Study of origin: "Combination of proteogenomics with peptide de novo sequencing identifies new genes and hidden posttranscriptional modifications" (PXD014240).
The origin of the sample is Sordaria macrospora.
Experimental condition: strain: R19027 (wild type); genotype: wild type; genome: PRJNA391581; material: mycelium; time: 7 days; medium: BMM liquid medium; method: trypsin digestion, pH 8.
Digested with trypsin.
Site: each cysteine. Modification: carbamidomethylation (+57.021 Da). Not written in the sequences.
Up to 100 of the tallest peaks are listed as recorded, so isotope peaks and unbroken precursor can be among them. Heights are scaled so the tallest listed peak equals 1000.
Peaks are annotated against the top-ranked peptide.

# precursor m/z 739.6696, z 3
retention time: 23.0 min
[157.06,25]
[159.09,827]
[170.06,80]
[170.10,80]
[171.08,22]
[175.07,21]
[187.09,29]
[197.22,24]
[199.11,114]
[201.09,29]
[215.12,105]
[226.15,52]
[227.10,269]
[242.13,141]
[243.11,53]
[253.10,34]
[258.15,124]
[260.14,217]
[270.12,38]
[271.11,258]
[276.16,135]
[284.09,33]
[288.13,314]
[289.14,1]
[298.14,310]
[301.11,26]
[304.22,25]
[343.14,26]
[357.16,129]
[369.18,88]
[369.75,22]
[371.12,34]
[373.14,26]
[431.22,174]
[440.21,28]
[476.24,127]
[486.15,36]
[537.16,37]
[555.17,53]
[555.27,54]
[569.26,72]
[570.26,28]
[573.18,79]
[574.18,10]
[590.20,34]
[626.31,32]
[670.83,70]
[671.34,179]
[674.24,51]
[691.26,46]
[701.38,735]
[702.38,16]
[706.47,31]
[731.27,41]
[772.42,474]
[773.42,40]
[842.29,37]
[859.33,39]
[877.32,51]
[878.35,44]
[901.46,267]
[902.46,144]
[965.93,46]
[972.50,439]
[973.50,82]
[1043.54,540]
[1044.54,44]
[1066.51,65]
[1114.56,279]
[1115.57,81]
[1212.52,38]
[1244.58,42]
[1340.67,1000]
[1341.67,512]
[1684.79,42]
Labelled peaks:
| m/z | ion |
|---|---|
| 276.16 | y2+ +EK |
| 476.24 | y4+ +AE |
| 701.38 | y6+ +PK |
| 772.42 | y7+ +A |
| 901.46 | y8+ +E |
| 972.50 | y9+ +A |
| 1043.54 | y10+ +A |
| 1114.56 | y11+ +A |
| 1340.67 | y13+ +PE |
| 670.83 | y13++ |
| 288.13 | b2+ +WT |
| 691.26 | b6+ |
| 877.32 | b8+ +GE |
| 258.15 | y2-H2O+ |
| 270.12 | b2-H2O+ |
| 357.16 | b3-H2O+ |
| 674.24 | b6-NH3+ |
| 731.27 | b7-NH3+ |
| 859.33 | b8-H2O+ |
| 260.14 | a2+ |
| 157.06 | int(SS-H2O) |
| 175.07 | int(SS) |
| 199.11 | int(EP-CO) |
| 201.09 | int(EA) |
| 226.15 | int(PK) |
| 227.10 | int(EP) |
| 298.14 | int(PEA) |
| 301.11 | int(NGE) |
| 369.18 | int(PEAA) |
| 440.21 | int(PEAAA) |
| 555.27 | int(PKAEE) |
| 569.26 | int(PEAAAE) |
| 159.09 | imm. W |
| 289.14 | b2+ M+1 |
| 570.26 | int(PEAAAE) M+1 |
| 702.38 | y6+ M+1 |
| 773.42 | y7+ M+1 |
| 973.50 | y9+ M+1 |
| 1044.54 | y10+ M+1 |
| 1115.57 | y11+ M+1 |
| 1341.67 | y13+ M+1 |
Call: WTSSDNGEPEAAAEAPKAEEK
Chance of being right: 99%
PTMs: none; Molecular formula: C93H141N25O38; Theoretical neutral mass: 2215.9869 Da; Precursor error: +0.0 ppm; Share of listed intensity explained: 79%; Backbone bonds with an ion: 11 of 20; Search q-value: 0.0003; Taxon: Sordaria macrospora; Precursor neutral mass: 2215.987 Da; Peptide ends: one end was not made by the enzyme